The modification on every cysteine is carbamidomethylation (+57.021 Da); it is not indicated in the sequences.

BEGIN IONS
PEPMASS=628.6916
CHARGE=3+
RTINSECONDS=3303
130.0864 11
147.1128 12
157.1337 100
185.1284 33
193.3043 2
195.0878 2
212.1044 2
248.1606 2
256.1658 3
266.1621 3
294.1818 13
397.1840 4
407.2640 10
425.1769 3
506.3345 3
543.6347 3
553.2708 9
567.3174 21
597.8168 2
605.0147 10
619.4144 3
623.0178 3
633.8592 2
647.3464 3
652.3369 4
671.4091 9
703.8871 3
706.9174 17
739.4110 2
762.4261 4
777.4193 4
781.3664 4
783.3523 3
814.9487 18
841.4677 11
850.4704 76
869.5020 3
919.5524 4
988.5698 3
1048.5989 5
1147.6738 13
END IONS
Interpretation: AIASEHKVEGDKIVLFK
Probability correct: 0.99
Could also be: n/a
Molecular formula: C86H142N22O25
Theoretical neutral mass: 1883.0516 Da
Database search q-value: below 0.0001
Source protein: Protein disulfide-isomerase (NEMVEDRAFT_v1g118540, A7SHH5)
Location: 187-203
Species: Nematostella vectensis
Neutral mass: 1883.053 Da
Stretches of unproven order: S4-E5, H6-K7, G10-K12
Marked peaks:
- y1-NH3, 130.0864
- y1, 147.1128
- a2, 157.1337
- b2, 185.1284
- b3, 256.1658
- HK internal, 266.1621
- y2, 294.1818
- y3, 407.2640
- ASEH internal, 425.1769
- y4, 506.3345
- y14^3+, 543.6347
- y15^3+, 567.3174
- y16^3+, 605.0147
- y5, 619.4144
- p-NH3^3+, 623.0178
- y12^2+, 706.9174
- b14^2+, 739.4110
- y13-H2O^2+, 762.4261
- y14^2+, 814.9487
- y15-H2O^2+, 841.4677
- y15^2+, 850.4704
- y8, 919.5524
- y9, 1048.5989
- y10, 1147.6738

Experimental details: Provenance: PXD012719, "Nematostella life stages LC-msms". The material is from Nematostella vectensis. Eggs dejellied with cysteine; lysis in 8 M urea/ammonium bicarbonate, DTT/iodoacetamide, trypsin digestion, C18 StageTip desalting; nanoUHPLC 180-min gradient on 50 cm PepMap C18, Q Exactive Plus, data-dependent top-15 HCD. The peptides result from digestion with trypsin. The experiment used HCD for fragmentation.